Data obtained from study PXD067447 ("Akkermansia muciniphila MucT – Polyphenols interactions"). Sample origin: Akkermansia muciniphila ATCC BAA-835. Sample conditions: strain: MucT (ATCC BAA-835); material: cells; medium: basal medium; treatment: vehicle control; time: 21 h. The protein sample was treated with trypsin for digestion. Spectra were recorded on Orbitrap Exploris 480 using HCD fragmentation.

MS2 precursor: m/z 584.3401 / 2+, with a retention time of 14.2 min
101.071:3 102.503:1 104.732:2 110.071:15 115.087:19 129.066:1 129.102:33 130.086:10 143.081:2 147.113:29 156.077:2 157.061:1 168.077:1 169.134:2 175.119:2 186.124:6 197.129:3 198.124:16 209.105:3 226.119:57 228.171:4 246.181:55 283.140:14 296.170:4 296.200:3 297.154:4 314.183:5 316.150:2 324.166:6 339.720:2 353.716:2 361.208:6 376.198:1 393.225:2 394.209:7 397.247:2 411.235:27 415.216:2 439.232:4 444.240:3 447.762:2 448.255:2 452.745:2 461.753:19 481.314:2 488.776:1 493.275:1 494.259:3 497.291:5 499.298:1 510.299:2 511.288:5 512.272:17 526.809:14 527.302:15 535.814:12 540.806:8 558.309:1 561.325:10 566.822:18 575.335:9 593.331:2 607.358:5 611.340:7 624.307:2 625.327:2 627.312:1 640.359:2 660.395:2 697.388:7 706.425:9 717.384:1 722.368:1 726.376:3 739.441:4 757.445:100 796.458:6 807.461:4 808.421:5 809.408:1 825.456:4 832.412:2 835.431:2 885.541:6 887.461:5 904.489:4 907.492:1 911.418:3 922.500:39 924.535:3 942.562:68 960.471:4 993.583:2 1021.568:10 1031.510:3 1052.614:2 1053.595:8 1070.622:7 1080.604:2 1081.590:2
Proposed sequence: PQGKPVVTDVK - almost certain, 99%
PTMs: none | Formula: C52H90N14O16 | Monoisotopic mass: 1166.6659 Da | Mass error: -0.2 ppm | Explained intensity: 77% | Bonds covered: 10 of 10 | Source protein: Small ribosomal subunit protein uS8 (rpsH, B2UQM4) | Species: Akkermansia muciniphila | Specificity: one end was not made by the enzyme
Assignments: 101.071 is Imm-Q, 129.102 is y1-H2O, 130.086 is y1-NH3, 147.113 is y1, 169.134 is internal-PV-CO, 186.124 is internal-GK, 197.129 is internal-PV, 198.124 is a2, 226.119 is b2, 228.171 is y2-H2O, 246.181 is y2, 283.140 is b3, 314.183 is internal-QGK, 316.150 is internal-VTD, 353.716 is b7(2+), 361.208 is y3, 393.225 is b4-H2O, 394.209 is b4-NH3, 397.247 is internal-PVVT, 411.235 is b4, 415.216 is internal-VVTD, 452.745 is b9-H2O(2+), 461.753 is b9(2+), 511.288 is b10(2+), 512.272 is internal-PVVTD, 526.809 is y10-H2O(2+), 527.302 is y10-NH3(2+), 535.814 is y10(2+), 561.325 is y5, 575.335 is p-H2O(2+), 607.358 is b6, 611.340 is internal-PVVTDV, 660.395 is y6, 706.425 is b7, 739.441 is y7-H2O, 757.445 is y7, 885.541 is y8, 904.489 is b9-H2O, 922.500 is b9, 942.562 is y9, 1021.568 is b10, 1052.614 is y10-H2O, 1053.595 is y10-NH3, 1070.622 is y10